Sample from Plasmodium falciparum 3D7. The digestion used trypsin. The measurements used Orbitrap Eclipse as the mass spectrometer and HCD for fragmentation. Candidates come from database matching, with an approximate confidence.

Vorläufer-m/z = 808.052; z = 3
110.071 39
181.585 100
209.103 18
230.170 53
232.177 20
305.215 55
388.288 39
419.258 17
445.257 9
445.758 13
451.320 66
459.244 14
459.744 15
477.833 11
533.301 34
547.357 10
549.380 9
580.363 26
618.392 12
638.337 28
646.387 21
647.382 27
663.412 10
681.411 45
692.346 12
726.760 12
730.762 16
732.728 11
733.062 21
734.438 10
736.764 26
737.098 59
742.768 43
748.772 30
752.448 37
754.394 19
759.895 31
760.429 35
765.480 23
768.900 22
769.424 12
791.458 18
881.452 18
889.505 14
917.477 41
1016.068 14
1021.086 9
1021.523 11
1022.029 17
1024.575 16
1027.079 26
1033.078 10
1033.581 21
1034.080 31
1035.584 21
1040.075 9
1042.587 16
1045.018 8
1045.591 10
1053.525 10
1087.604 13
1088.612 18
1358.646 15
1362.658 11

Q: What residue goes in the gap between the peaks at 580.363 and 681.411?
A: Subtraction gives 101.048, which matches the residue mass of threonine (T) (101.048).

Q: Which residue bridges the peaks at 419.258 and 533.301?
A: The step is 114.043; asparagine (N) has residue mass 114.043 and matches it.

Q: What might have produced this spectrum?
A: (tmtpro)-NNLNM(ox)S(ph)NM(ox)PTHATEK(tmtpro) (95%)

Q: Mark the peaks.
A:
110.071  immonium H
305.215  tag ion
419.258  b1
445.257  y5^2
451.320  y1
533.301  b2
580.363  y2
618.392  a3
646.387  b3
681.411  y3
734.438  y4-18
752.448  y4
760.429  b4
889.505  y5
1087.604  y7
1088.612  y7+i

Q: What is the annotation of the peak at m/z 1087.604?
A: The annotation at m/z 1087.604 is y7, which stands for the last 7 residues (PTHATEK), charge 1+.

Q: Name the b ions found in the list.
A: b1, b2, b3 and b4.

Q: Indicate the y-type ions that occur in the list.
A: y1, y2, y3, y4, y5 and y7.

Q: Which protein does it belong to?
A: Splicing factor 3B subunit 1, putative (PF3D7_0308900, O77327), residues 257 to 271.